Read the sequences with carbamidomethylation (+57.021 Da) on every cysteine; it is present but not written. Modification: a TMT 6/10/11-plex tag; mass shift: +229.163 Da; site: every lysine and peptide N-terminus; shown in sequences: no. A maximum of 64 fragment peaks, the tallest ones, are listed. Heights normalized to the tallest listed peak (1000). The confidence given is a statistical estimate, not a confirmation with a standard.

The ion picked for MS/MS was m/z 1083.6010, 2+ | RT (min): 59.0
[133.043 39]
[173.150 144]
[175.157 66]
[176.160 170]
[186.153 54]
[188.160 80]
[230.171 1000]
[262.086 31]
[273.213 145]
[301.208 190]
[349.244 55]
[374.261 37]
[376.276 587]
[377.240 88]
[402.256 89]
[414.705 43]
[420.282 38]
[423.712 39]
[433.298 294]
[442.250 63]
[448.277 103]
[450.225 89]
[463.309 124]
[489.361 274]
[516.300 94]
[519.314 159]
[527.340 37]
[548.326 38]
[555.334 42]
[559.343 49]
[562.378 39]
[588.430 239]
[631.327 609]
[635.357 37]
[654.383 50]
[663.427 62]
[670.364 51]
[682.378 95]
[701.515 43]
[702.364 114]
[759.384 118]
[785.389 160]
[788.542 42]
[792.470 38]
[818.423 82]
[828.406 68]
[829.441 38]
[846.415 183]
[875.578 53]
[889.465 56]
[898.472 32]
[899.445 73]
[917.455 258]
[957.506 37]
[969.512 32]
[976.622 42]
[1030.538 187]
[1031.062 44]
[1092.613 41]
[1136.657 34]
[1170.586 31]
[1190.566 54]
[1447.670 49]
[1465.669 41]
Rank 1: ATNDAGSALCTSSIVIK [very strong]
Modified residues: only the fixed ones | Molecular formula: C86[13C]8H162N22[15N]2O31S | Error: +4.9 ppm | Bond coverage: 16 of 16 | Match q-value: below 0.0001 | Protein: Titin (Ttn, A2ASS6) | Neutral mass: 2165.187 Da | Order not shown by the fragments: none
Explained peaks:
[133.043 39] (immonium C(cam))
[173.150 144] (?)
[175.157 66] (?)
[176.160 170] (?)
[186.153 54] (?)
[188.160 80] (?)
[230.171 1000] (whole tag)
[262.086 31] (internal CT)
[273.213 145] (a1)
[301.208 190] (b1)
[349.244 55] (?)
[374.261 37] (a2)
[376.276 587] (y1)
[377.240 88] (?)
[402.256 89] (b2)
[414.705 43] (?)
[420.282 38] (?)
[423.712 39] (?)
[433.298 294] (?)
[442.250 63] (?)
[448.277 103] (?)
[450.225 89] (?)
[463.309 124] (?)
[489.361 274] (y2)
[516.300 94] (b3)
[519.314 159] (?)
[527.340 37] (?)
[548.326 38] (?)
[555.334 42] (?)
[559.343 49] (?)
[562.378 39] (?)
[588.430 239] (y3)
[631.327 609] (b4)
[635.357 37] (?)
[654.383 50] (?)
[663.427 62] (?)
[670.364 51] (?)
[682.378 95] (?)
[701.515 43] (y4)
[702.364 114] (b5)
[759.384 118] (b6)
[785.389 160] (?)
[788.542 42] (y5)
[792.470 38] (?)
[818.423 82] (a7)
[828.406 68] (b7-18)
[829.441 38] (?)
[846.415 183] (b7)
[875.578 53] (y6)
[889.465 56] (a8)
[898.472 32] (?)
[899.445 73] (b8-18)
[917.455 258] (b8)
[957.506 37] (?)
[969.512 32] (?)
[976.622 42] (y7)
[1030.538 187] (b9)
[1031.062 44] (?)
[1092.613 41] (?)
[1136.657 34] (y8)
[1170.586 31] (?)
[1190.566 54] (b10)
[1447.670 49] (b13-18)
[1465.669 41] (b13)

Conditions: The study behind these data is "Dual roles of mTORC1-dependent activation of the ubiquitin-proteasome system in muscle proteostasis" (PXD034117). The sample is from Mus musculus. Experimental condition: material: skeletal muscle. The protease here was trypsin. Instrument | Q Exactive HF.